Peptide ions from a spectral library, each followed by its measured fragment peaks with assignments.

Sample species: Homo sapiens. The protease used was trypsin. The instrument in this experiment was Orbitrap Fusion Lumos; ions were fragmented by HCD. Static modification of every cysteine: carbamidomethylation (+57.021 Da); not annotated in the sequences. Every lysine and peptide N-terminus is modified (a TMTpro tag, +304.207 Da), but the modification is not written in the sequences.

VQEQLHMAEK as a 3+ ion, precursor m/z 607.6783
110.07 83 imm H
175.12 5
178.41 38
178.41 19
193.11 6
223.15 6 internal LH-28
230.17 14
233.18 5
240.10 6 internal QE-18
241.08 5
251.15 6 internal LH
258.11 6 internal QE
266.67 5
269.11 11 internal HM
305.21 12 whole tag
331.20 13
339.71 10
376.29 6 a1
386.17 4 internal QEQ
388.29 5
395.23 7
404.28 34 b1
451.32 38 y1
451.77 5
460.25 26 y5^2
506.30 27
520.30 52 b6^2
532.34 33 b2
562.35 4 y2-18
571.82 4 y7-18^2
575.82 22
580.36 40 y2
585.82 12 b7^2
602.01 5 parent-17^3
621.34 12 b8^2
633.39 7 a3
651.40 100 y3
661.38 38 b3
678.41 8
685.86 7 b9^2
686.36 7 b9^2 iso1
759.41 5
761.45 10 a4
782.44 79 y4
789.44 95 b4
796.93 5
822.44 4
824.44 4
824.94 7
830.45 14
830.95 28
832.95 19
833.45 27
874.53 11 a5
902.53 99 b5
919.50 29 y5
990.49 4
1032.58 6 y6
1039.59 9 b6
1498.75 5
1500.75 6
1508.77 4
1510.78 5
1512.78 6
Confidence in the match: near certain